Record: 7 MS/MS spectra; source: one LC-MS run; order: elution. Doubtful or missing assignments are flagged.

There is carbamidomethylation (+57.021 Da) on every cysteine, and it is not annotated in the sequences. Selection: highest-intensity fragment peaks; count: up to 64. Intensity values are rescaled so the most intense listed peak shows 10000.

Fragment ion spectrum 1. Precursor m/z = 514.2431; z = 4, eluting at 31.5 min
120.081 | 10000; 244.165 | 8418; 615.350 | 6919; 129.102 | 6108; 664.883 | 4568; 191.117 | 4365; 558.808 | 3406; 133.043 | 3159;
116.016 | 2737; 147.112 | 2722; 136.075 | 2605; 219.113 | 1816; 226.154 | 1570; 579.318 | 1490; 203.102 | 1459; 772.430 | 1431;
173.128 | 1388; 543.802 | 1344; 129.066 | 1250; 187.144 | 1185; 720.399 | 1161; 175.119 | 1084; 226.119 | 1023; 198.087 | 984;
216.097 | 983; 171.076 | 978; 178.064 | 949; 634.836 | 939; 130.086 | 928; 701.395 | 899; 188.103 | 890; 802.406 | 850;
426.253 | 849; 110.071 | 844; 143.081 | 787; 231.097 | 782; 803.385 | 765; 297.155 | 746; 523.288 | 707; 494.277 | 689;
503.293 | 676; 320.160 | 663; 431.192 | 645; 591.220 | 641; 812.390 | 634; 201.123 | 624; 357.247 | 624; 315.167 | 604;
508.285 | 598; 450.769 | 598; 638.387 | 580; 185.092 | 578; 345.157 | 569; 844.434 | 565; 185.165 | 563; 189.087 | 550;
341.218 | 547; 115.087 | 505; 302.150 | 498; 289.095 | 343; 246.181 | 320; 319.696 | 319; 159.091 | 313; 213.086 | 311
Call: AFTECCQAADKAACLLPK
Conf.: near certain
Mods: only the fixed ones
Calculated mass: 2052.9431 Da
Protein: Albumin (ALB, P02768)
Residues: 188-205
Taxon: Homo sapiens
Measured neutral mass: 2052.943 Da
Identified fragments: 120.081 imm(F) | 129.102 y1-H2O | 130.086 y1-NH3 | 133.043 imm(C(cam)) | 147.112 y1 | 191.117 a2 | 219.113 b2 | 226.154 y2-H2O | 244.165 y2 | 302.150 b3-H2O | 315.167 ADK internal | 320.160 b3 | 345.157 ACL internal | 357.247 y3 | 431.192 b4-H2O | 450.769 y8 2+ | 508.285 y9 2+ | 543.802 y10 2+ | 579.318 y11 2+ | 591.220 b5-H2O | 634.836 y12-NH3 2+ | 701.395 y6 | 772.430 y7 | 803.385 y14 2+

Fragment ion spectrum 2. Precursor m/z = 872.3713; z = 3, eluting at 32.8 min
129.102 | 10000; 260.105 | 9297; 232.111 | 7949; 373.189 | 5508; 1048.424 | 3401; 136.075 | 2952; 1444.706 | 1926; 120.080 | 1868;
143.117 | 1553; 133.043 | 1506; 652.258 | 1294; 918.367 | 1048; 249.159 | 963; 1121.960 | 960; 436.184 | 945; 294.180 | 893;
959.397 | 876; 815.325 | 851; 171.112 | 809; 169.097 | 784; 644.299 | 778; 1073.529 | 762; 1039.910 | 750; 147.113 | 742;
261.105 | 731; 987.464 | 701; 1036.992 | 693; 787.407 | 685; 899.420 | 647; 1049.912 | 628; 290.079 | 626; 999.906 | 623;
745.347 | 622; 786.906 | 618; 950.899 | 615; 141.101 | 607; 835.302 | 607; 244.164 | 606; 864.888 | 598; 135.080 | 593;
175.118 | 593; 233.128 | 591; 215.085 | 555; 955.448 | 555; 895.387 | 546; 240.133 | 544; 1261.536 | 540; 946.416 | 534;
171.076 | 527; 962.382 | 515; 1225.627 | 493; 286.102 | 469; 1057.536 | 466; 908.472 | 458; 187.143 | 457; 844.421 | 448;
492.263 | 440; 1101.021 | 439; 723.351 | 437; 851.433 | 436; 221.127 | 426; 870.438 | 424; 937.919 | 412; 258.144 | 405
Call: CVLFPYGGCQGN[Deamidated]GNKFYSEKEC
Conf.: likely
Also possible: CVLFPYGGCQ[Deamidated]GNGNKFYSEKEC - long shot
Protein: Protein AMBP (AMBP, P02760)
Residues: 312-333
Taxon: Homo sapiens
Measured neutral mass: 2614.092 Da
Identified fragments for the leading candidate: 120.080 imm(F) | 133.043 a1 | 136.075 imm(Y) | 232.111 a2 | 240.133 EK-H2O internal | 258.144 EK internal | 260.105 b2 | 290.079 y2-H2O | 373.189 b3 | 436.184 y3 | 652.258 y5 | 815.325 y6 | 918.367 y16 2+ | 962.382 y7 | 999.906 y17 2+ | 1039.910 y18-NH3 2+ | 1048.424 y18 2+ | 1121.960 y19 2+ | 1261.536 y10

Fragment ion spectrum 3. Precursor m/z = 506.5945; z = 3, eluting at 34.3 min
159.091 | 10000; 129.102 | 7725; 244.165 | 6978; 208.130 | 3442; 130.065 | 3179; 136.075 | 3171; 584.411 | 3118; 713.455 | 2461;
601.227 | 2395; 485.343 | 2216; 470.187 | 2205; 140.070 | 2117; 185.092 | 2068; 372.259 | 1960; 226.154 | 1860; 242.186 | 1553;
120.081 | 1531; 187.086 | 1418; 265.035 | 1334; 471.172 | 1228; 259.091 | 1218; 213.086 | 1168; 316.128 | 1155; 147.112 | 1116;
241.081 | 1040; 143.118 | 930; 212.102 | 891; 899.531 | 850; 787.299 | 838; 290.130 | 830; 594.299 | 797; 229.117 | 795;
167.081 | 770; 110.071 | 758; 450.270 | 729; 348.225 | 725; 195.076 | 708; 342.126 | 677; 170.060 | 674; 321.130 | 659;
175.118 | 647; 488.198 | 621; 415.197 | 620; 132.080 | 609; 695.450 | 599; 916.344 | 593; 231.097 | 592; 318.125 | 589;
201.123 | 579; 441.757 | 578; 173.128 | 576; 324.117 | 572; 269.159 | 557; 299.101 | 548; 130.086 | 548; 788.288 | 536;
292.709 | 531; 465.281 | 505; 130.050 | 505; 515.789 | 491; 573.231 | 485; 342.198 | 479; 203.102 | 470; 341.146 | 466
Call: QTEEMWEVLKPK
Conf.: near certain
Mods: none
Calculated mass: 1516.7596 Da
Protein: Di-N-acetylchitobiase (CTBS, Q01459)
Residues: 370-381
Taxon: Homo sapiens
Measured neutral mass: 1516.762 Da
Identified fragments: 129.102 y1-H2O | 130.086 y1-NH3 | 147.112 y1 | 159.091 imm(W) | 201.123 EV-CO internal | 203.102 TE-CO internal | 212.102 b2-H2O | 213.086 b2-NH3 | 226.154 y2-H2O | 229.117 EV internal | 231.097 TE internal | 241.081 EE-H2O internal | 242.186 LK internal | 244.165 y2 | 259.091 EE internal | 290.130 MW-CO internal | 292.709 y5 2+ | 316.128 WE internal | 318.125 MW internal | 341.146 b3-H2O | 342.126 b3-NH3 | 342.198 EVL internal | 348.225 y6-H2O 2+ | 372.259 y3 | 415.197 WEV internal | 441.757 y7-NH3 2+ | 450.270 y7 2+ | 470.187 b4-H2O | 471.172 b4-NH3 | 485.343 y4 | 488.198 b4 | 515.789 y8 2+ | 584.411 y5 | 601.227 b5-H2O | 695.450 y6-H2O | 713.455 y6 | 787.299 b6-H2O | 788.288 b6-NH3 | 899.531 y7 | 916.344 b7-H2O

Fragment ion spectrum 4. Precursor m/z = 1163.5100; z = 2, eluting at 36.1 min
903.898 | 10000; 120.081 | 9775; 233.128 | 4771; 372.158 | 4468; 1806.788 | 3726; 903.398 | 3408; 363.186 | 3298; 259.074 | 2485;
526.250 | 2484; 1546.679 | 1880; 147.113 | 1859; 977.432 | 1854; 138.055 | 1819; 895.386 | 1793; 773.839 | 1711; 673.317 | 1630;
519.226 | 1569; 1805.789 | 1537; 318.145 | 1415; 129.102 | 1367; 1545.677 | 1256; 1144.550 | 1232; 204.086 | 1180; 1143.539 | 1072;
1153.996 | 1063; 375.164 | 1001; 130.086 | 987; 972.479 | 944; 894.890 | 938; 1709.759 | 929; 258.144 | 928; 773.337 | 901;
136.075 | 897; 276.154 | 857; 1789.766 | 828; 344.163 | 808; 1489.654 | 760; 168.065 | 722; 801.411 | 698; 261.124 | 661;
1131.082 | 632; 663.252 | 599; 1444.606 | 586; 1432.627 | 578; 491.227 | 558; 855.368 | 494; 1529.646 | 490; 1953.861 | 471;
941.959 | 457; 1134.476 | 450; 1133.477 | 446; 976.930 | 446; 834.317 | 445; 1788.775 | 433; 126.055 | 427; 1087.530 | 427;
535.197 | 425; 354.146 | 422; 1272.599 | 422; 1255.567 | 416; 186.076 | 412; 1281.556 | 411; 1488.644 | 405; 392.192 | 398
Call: CVLFPYGGCQGN[Deamidated]GNKFYSEK
Conf.: very likely
Mods: deamidation on N12
Calculated mass: 2325.0194 Da
Protein: Protein AMBP (AMBP, P02760)
Residues: 312-331
Taxon: Homo sapiens
Measured neutral mass: 2325.005 Da
Identified fragments: 120.081 imm(F) | 129.102 y1-H2O | 130.086 y1-NH3 | 136.075 imm(Y) | 147.113 y1 | 233.128 PY-CO internal | 258.144 y2-H2O | 261.124 PY internal | 276.154 y2 | 318.145 PYG internal | 363.186 y3 | 526.250 y4 | 535.197 PYGGC internal | 673.317 y5 | 773.839 y14 2+ | 801.411 y6 | 855.368 y15 2+ | 894.890 y16-H2O 2+ | 895.386 y16-NH3 2+ | 903.898 y16 2+ | 972.479 y8 | 977.432 y17 2+ | 1087.530 y9 | 1144.550 y10 | 1255.567 y11-NH3 | 1272.599 y11 | 1432.627 y12 | 1489.654 y13 | 1529.646 y14-NH3 | 1546.679 y14 | 1709.759 y15 | 1788.775 y16-H2O | 1789.766 y16-NH3 | 1806.788 y16 | 1953.861 y17

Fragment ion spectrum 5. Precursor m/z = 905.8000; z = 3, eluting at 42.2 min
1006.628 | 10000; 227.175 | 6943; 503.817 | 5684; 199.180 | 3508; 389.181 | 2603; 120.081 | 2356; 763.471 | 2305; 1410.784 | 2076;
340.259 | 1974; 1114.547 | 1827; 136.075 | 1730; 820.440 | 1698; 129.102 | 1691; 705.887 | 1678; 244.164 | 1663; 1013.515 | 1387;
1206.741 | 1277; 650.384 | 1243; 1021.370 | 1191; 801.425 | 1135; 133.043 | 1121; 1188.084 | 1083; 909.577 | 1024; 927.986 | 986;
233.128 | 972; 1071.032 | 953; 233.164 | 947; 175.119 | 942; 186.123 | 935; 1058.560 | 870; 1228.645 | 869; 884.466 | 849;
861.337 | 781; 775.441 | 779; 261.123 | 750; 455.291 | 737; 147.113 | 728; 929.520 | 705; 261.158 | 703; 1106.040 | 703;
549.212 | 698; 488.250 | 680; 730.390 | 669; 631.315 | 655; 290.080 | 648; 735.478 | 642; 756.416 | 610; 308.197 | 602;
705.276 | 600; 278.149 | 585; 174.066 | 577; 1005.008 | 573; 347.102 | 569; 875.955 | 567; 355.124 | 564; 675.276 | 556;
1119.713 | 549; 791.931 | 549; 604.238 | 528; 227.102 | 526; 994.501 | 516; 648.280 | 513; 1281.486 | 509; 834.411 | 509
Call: LLLFSDGNSQGATPAAIEKAVQEAQR via the M+1 peak
Conf.: very likely
Mods: none
Calculated mass: 2713.4035 Da
Protein: Collagen alpha-1(VI) chain (COL6A1, P12109)
Residues: 939-964
Taxon: Homo sapiens
Measured neutral mass: 2714.378 Da (M+1 peak)
Identified fragments: 120.081 imm(F) | 175.119 y1 | 199.180 a2 | 227.175 b2 | 233.164 LF-CO internal | 261.158 LF internal | 340.259 b3 | 631.315 y5 | 705.887 y13 2+ | 730.390 y6 | 756.416 y14 2+ | 791.931 y15 2+ | 801.425 y7 | 820.440 y16 2+ | 875.955 y17-NH3 2+ | 884.466 y17 2+ | 927.986 y18 2+ | 929.520 y8 | 1005.008 y20-NH3 2+ | 1013.515 y20 2+ | 1058.560 y9 | 1071.032 y21 2+ | 1106.040 y22-NH3 2+ | 1114.547 y22 2+ | 1188.084 y23 2+
Further peaks fit a co-eluting peptide: GKCEEAGECPYQVSLPPLTIQLPK (3+), giving 147.113 y1 | 186.123 b2 | 244.164 y2 | 604.238 b5 | 675.276 b6 | 861.337 b8 | 909.577 y8 | 1006.628 y9 | 1021.370 b9 | 1119.713 y10 | 1206.741 y11 | 1281.486 b11

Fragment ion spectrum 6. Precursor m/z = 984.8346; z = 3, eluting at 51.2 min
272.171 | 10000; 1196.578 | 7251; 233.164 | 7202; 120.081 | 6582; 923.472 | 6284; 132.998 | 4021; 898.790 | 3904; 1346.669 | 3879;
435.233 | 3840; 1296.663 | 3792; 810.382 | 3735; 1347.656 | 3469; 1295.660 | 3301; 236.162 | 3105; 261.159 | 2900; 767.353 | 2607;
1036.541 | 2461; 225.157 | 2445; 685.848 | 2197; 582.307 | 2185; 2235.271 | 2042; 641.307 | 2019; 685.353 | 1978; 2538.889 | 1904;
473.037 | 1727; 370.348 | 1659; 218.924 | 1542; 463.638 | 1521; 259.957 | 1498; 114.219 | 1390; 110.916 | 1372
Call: IFPPSDEQLKSGTASVVCLLNNFYPR
Conf.: very likely
Mods: only the fixed ones
Calculated mass: 2951.4851 Da
Measured neutral mass: 2951.482 Da
Identified fragments: 120.081 imm(F) | 233.164 a2 | 261.159 b2 | 272.171 y2 | 435.233 y3 | 582.307 y4 | 810.382 y6 | 923.472 y7 | 1036.541 y8 | 1196.578 y9 | 1295.660 y10 | 1296.663 y10 isotope | 1346.669 y24 2+

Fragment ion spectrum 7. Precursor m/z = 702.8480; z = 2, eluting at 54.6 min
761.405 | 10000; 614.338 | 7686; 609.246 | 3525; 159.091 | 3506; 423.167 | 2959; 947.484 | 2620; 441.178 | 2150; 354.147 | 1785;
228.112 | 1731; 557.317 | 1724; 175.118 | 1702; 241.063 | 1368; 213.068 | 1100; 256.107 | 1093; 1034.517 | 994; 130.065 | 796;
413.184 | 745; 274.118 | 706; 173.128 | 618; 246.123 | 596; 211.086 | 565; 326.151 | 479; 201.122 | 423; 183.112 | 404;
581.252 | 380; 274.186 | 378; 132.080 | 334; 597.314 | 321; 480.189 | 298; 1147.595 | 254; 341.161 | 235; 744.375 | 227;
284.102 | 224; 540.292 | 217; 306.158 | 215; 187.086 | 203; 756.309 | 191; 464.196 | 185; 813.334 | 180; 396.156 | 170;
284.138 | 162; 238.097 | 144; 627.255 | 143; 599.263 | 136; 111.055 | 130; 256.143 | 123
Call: CPLSWFGPWVR
Conf.: near certain
Mods: only the fixed ones
Calculated mass: 1403.6809 Da
Protein: Vasorin (VASN, Q6EMK4)
Residues: 304-314
Taxon: Homo sapiens
Measured neutral mass: 1403.681 Da
Identified fragments: 159.091 imm(W) | 173.128 LS-CO internal | 175.118 y1 | 183.112 LS-H2O internal | 201.122 LS internal | 246.123 SW-CO internal | 256.107 SW-H2O internal | 256.143 PW-CO internal | 274.118 SW internal | 274.186 y2 | 284.138 PW internal | 341.161 GPW internal | 540.292 y4-NH3 | 557.317 y4 | 597.314 y5-NH3 | 614.338 y5 | 744.375 y6-NH3 | 761.405 y6 | 947.484 y7 | 1034.517 y8 | 1147.595 y9

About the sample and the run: organism=Homo sapiens. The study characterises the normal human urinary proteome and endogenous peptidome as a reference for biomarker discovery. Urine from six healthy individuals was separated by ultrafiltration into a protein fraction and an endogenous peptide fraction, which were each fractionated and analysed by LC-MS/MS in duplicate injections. Conditions of this sample: material: urine; clinical group: healthy; extract: protein fraction (ultrafiltration retentate, digested); fraction: fraction 6; method: LC-MS/MS, Q Exactive. The technique used to fragment the peptides was HCD.